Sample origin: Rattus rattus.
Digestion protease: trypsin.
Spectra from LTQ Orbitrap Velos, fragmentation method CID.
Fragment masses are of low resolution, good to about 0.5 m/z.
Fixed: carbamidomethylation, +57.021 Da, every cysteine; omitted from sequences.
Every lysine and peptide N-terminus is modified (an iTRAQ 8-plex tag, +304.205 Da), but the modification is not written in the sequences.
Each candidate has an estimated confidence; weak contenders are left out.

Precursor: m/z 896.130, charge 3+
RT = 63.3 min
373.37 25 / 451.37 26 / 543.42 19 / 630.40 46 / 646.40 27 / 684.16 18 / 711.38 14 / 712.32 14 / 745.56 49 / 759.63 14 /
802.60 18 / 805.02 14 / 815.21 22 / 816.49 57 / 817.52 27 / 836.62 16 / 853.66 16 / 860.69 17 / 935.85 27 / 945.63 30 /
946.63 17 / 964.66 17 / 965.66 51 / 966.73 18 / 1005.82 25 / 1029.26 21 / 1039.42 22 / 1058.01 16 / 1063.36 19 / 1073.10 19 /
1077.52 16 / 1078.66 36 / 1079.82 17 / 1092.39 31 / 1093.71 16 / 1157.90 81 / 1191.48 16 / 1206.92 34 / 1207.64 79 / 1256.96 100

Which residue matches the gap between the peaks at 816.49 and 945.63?
A difference of 129.14 is observed; it matches glutamate (E), residue mass 129.04.

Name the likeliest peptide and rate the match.
GNAVVGYLQCFDLEGESGLVVR, very strong

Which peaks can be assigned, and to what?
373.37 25 y3 / 451.37 26 unassigned / 543.42 19 y5 / 630.40 46 y6 / 646.40 27 b4 / 684.16 18 b10^2 / 711.38 14 unassigned / 712.32 14 unassigned / 745.56 49 b5 / 759.63 14 y7 /
802.60 18 b6 / 805.02 14 y14^2 / 815.21 22 b12^2 / 816.49 57 y8 / 817.52 27 y8 iso1 / 836.62 16 unassigned / 853.66 16 unassigned / 860.69 17 unassigned / 935.85 27 unassigned / 945.63 30 y9 /
946.63 17 y9 iso1 / 964.66 17 b15^2 / 965.66 51 b7 / 966.73 18 b7 iso1 / 1005.82 25 unassigned / 1029.26 21 b16^2 / 1039.42 22 unassigned / 1058.01 16 unassigned / 1063.36 19 unassigned / 1073.10 19 unassigned /
1077.52 16 unassigned / 1078.66 36 b8 / 1079.82 17 b8 iso1 / 1092.39 31 b18-H2O^2 / 1093.71 16 unassigned / 1157.90 81 b19^2 / 1191.48 16 unassigned / 1206.92 34 b9 or b20^2 / 1207.64 79 unassigned / 1256.96 100 b21^2

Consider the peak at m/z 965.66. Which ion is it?
The annotation at m/z 965.66 is b7, which stands for the first 7 residues (GNAVVGY), charge 1+.